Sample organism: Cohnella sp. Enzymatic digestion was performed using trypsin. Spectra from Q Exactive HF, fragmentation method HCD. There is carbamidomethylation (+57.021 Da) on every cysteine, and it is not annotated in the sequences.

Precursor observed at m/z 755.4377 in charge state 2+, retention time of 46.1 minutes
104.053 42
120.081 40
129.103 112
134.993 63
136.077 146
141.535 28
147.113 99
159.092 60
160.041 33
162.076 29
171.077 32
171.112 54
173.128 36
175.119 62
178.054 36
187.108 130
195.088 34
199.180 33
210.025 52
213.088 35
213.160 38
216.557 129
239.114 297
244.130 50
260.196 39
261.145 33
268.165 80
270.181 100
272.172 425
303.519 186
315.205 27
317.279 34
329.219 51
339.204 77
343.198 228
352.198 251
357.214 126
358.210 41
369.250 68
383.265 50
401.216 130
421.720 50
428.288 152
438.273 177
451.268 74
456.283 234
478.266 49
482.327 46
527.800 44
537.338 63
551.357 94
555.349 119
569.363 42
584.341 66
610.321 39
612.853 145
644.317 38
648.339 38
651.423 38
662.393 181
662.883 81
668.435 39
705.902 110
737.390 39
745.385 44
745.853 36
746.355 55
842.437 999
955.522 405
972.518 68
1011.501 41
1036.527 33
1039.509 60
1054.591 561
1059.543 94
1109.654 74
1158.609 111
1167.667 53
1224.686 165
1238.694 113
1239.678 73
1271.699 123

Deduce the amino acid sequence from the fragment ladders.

Converting the precursor at m/z 755.4377 (2+) to neutral mass gives 1508.861 Da.

Here is the y series, read from the C-terminus and starting from water plus a proton (19.018):
y1 175.119: +156.101 = R
y2 272.172: +97.053 = P
y3 401.216: +129.044 = E
y ion 745.385: +344.169 = a stretch of undetermined residues
y ion 842.437: +97.052 = P
y ion 955.522: +113.085 = L/I
y ion 1054.591: +99.069 = V
y ion 1167.667: +113.076 = L/I
y ion 1224.686: +57.019 = G
Intact peptide (MH+) less the final y ion: 285.18 = a stretch of undetermined residues

The b ions, taken from the N-terminus, build up from a proton (1.007):
b2 187.108: +186.101 = a mass that would fit S + V
b ion 343.198: +156.090 = a mass that would fit R, or G + V
b ion 456.283: +113.085 = L/I
b ion 555.349: +99.066 = V
b ion 668.435: +113.086 = L/I
b ion 1109.654: +441.219 = a stretch of undetermined residues
b ion 1238.694: +129.040 = E
Spacing between the final b ion and MH+ minus water: 253.16 = a mass that would fit P + R

Given the precursor mass, the b ion at 187.108 and the y ion at 1224.686 break bonds that are 99.08 apart: V

What the steps support is {186.101}VGLVLP{344.169}EPR; they leave the rest open. L stands for leucine or isoleucine, which have the same mass.

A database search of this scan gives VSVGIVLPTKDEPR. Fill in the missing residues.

- VS: calculated 186.100, observed 186.101
- TKD: calculated 344.170, observed 344.169
The whole peptide comes to 1508.856 Da, against 1508.861 measured.

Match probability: 99%
Explained peaks: 171.112 GI internal; 175.119 y1; 187.108 b2; 213.160 IV internal; 244.130 KD internal; 268.165 b3-H2O; 270.181 VGI internal; 272.172 y2; 315.205 a4; 343.198 b4; 357.214 SVGI internal; 369.250 VGIV internal; 383.265 GIVL internal; 401.216 y3; 421.720 y7 2+; 428.288 a5; 438.273 b5-H2O; 456.283 b5; 478.266 y8 2+; 527.800 y9 2+; 537.338 b6-H2O; 555.349 b6; 584.341 y10 2+; 612.853 y11 2+; 662.393 y12 2+; 668.435 b7; 705.902 y13 2+; 745.385 y6; 842.437 y7; 955.522 y8; 1054.591 y9; 1109.654 b11; 1167.667 y10; 1224.686 y11; 1238.694 b12